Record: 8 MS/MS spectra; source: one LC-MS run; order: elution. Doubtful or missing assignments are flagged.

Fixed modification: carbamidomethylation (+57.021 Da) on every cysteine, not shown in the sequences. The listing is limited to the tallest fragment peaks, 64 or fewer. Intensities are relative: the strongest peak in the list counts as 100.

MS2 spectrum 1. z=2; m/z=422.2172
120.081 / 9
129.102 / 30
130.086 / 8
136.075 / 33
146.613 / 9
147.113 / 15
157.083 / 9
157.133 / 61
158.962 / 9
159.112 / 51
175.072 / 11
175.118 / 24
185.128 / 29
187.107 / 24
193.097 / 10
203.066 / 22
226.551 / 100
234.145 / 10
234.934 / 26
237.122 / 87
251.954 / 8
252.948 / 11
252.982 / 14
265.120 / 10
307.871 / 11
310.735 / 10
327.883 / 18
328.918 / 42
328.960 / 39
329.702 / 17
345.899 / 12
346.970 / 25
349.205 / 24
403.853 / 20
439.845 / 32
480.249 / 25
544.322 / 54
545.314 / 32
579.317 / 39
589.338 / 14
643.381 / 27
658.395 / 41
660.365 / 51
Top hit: TYVMTTK
ID confidence: moderate, 75%
Could also be: none
Annotation:
120.081 / 9 <n/a>
129.102 / 30 <y1-H2O>
130.086 / 8 <y1-NH3>
136.075 / 33 <immonium Y>
146.613 / 9 <n/a>
147.113 / 15 <y1>
157.083 / 9 <n/a>
157.133 / 61 <n/a>
158.962 / 9 <n/a>
159.112 / 51 <n/a>
175.072 / 11 <n/a>
175.118 / 24 <n/a>
185.128 / 29 <n/a>
187.107 / 24 <n/a>
193.097 / 10 <n/a>
203.066 / 22 <n/a>
226.551 / 100 <n/a>
234.145 / 10 <n/a>
234.934 / 26 <n/a>
237.122 / 87 <a2>
251.954 / 8 <n/a>
252.948 / 11 <n/a>
252.982 / 14 <n/a>
265.120 / 10 <b2>
307.871 / 11 <n/a>
310.735 / 10 <n/a>
327.883 / 18 <n/a>
328.918 / 42 <n/a>
328.960 / 39 <n/a>
329.702 / 17 <n/a>
345.899 / 12 <n/a>
346.970 / 25 <n/a>
349.205 / 24 <y3>
403.853 / 20 <n/a>
439.845 / 32 <n/a>
480.249 / 25 <y4>
544.322 / 54 <n/a>
545.314 / 32 <n/a>
579.317 / 39 <y5>
589.338 / 14 <n/a>
643.381 / 27 <n/a>
658.395 / 41 <n/a>
660.365 / 51 <n/a>

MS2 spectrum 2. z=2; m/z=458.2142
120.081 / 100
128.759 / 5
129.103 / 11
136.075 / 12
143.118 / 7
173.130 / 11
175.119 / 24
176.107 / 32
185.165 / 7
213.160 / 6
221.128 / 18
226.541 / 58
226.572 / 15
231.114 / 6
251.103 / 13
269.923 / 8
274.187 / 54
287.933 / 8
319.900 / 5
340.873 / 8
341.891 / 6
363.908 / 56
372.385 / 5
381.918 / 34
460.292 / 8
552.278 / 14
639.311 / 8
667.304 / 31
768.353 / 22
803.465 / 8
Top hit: FTDYDVR
ID confidence: high, 90%
Could also be: none
Annotation:
120.081 / 100 <immonium F>
128.759 / 5 <n/a>
129.103 / 11 <n/a>
136.075 / 12 <immonium Y>
143.118 / 7 <n/a>
173.130 / 11 <n/a>
175.119 / 24 <y1>
176.107 / 32 <n/a>
185.165 / 7 <n/a>
213.160 / 6 <n/a>
221.128 / 18 <a2>
226.541 / 58 <n/a>
226.572 / 15 <n/a>
231.114 / 6 <b2-H2O>
251.103 / 13 <n/a>
269.923 / 8 <n/a>
274.187 / 54 <y2>
287.933 / 8 <n/a>
319.900 / 5 <n/a>
340.873 / 8 <n/a>
341.891 / 6 <n/a>
363.908 / 56 <n/a>
372.385 / 5 <n/a>
381.918 / 34 <n/a>
460.292 / 8 <n/a>
552.278 / 14 <y4>
639.311 / 8 <n/a>
667.304 / 31 <y5>
768.353 / 22 <y6>
803.465 / 8 <n/a>

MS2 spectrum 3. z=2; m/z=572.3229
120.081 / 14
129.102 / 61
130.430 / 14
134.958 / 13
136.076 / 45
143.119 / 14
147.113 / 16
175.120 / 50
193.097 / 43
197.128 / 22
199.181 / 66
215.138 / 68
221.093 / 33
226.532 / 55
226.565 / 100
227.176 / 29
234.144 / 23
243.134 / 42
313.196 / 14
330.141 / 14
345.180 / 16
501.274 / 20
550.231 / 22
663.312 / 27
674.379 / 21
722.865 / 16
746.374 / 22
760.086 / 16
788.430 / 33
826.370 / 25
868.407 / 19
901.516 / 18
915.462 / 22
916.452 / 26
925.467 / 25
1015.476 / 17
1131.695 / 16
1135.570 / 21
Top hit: ELINAQLQSK
ID confidence: high, 90%
Could also be: none
Annotation:
120.081 / 14 <n/a>
129.102 / 61 <y1-H2O>
130.430 / 14 <n/a>
134.958 / 13 <n/a>
136.076 / 45 <n/a>
143.119 / 14 <n/a>
147.113 / 16 <y1>
175.120 / 50 <n/a>
193.097 / 43 <n/a>
197.128 / 22 <n/a>
199.181 / 66 <n/a>
215.138 / 68 <a2>
221.093 / 33 <n/a>
226.532 / 55 <n/a>
226.565 / 100 <n/a>
227.176 / 29 <n/a>
234.144 / 23 <y2>
243.134 / 42 <b2>
313.196 / 14 <n/a>
330.141 / 14 <n/a>
345.180 / 16 <y3-NH3>
501.274 / 20 <n/a>
550.231 / 22 <n/a>
663.312 / 27 <n/a>
674.379 / 21 <y6>
722.865 / 16 <n/a>
746.374 / 22 <n/a>
760.086 / 16 <n/a>
788.430 / 33 <y7>
826.370 / 25 <n/a>
868.407 / 19 <n/a>
901.516 / 18 <y8>
915.462 / 22 <n/a>
916.452 / 26 <n/a>
925.467 / 25 <n/a>
1015.476 / 17 <n/a>
1131.695 / 16 <n/a>
1135.570 / 21 <n/a>

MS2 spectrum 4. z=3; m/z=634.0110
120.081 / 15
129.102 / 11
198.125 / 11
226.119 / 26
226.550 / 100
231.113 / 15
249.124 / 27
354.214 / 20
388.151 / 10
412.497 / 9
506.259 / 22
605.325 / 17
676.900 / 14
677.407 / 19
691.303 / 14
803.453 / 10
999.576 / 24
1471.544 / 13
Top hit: no peptide assigned

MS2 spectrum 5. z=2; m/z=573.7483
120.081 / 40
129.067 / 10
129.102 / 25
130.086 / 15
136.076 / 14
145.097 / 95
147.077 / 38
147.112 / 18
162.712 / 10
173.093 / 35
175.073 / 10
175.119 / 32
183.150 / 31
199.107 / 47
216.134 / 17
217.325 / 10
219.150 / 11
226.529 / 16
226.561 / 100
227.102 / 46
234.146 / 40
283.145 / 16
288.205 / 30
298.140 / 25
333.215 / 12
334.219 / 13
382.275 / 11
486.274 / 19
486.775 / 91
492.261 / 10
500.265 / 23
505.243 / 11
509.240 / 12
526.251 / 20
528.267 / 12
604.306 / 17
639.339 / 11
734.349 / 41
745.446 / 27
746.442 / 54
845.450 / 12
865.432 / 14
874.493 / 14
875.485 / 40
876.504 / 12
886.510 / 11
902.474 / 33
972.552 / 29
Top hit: unassigned

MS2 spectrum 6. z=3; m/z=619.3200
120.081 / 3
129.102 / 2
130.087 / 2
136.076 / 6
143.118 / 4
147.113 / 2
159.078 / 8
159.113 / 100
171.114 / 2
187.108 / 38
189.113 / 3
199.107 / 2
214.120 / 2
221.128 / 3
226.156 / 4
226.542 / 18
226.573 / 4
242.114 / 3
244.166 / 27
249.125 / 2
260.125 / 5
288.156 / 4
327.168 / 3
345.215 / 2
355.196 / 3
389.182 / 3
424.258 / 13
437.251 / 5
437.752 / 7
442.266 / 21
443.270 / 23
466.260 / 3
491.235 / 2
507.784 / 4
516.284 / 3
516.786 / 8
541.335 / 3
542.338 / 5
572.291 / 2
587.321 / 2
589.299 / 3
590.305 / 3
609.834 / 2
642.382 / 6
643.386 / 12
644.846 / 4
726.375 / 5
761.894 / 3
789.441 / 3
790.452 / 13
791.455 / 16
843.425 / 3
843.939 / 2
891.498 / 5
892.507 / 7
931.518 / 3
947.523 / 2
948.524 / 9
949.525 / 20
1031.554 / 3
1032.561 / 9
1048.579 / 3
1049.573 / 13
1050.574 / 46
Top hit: none found
Seems to contain ions of: SVTGTFTVPTPK, charge 2, m/z 617.84; its peaks: y1 147.113, b2 187.108, y2 244.166, b3 288.156, y3 345.215, y4 442.266, y5 541.335, y6 642.382, y9 947.523

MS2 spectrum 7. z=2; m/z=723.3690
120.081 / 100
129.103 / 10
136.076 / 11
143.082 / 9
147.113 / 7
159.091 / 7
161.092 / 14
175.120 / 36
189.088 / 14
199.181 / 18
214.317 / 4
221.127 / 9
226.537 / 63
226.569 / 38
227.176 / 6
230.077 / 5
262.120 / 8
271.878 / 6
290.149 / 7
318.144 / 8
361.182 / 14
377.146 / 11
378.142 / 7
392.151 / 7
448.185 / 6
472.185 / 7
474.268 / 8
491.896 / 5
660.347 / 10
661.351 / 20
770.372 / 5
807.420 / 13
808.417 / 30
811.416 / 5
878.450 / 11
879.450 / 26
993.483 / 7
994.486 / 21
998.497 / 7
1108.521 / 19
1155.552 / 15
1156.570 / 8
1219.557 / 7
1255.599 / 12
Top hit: unknown
Seems to contain ions of: STFNDAFWLADR, charge 2, m/z 721.84; its peaks: y1 175.120, b2 189.088, y3 361.182, y4 474.268, y5 660.347, y6 807.420, y7 878.450, y8 993.483

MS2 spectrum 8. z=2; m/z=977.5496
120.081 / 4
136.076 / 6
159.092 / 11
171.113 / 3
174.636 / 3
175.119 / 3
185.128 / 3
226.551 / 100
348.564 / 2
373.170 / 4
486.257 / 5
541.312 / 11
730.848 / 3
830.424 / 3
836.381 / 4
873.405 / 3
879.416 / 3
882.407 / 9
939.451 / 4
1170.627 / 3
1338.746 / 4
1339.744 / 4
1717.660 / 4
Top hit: AVLAFNPAQFVAAIPPATR
ID confidence: low, 60%
Could also be: none
Annotation:
120.081 / 4 <immonium F>
136.076 / 6 <n/a>
159.092 / 11 <n/a>
171.113 / 3 <b2>
174.636 / 3 <n/a>
175.119 / 3 <y1>
185.128 / 3 <n/a>
226.551 / 100 <n/a>
348.564 / 2 <n/a>
373.170 / 4 <n/a>
486.257 / 5 <n/a>
541.312 / 11 <y5>
730.848 / 3 <n/a>
830.424 / 3 <n/a>
836.381 / 4 <n/a>
873.405 / 3 <n/a>
879.416 / 3 <n/a>
882.407 / 9 <n/a>
939.451 / 4 <n/a>
1170.627 / 3 <n/a>
1338.746 / 4 <y13>
1339.744 / 4 <y13 isotope>
1717.660 / 4 <n/a>

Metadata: Origin (species): Fomitopsis pinicola. Shotgun proteomics compared the brown-rot fungus Fomitopsis pinicola grown in solid-state culture on pine wood under normoxia (air) and anoxia (nitrogen). The aim was to characterise the molecular changes, including wood-degrading enzymes, induced by each atmosphere. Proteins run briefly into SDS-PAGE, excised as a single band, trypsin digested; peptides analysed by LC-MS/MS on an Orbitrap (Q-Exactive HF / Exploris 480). The digest was prepared with trypsin. Which instrument? Orbitrap Exploris 480.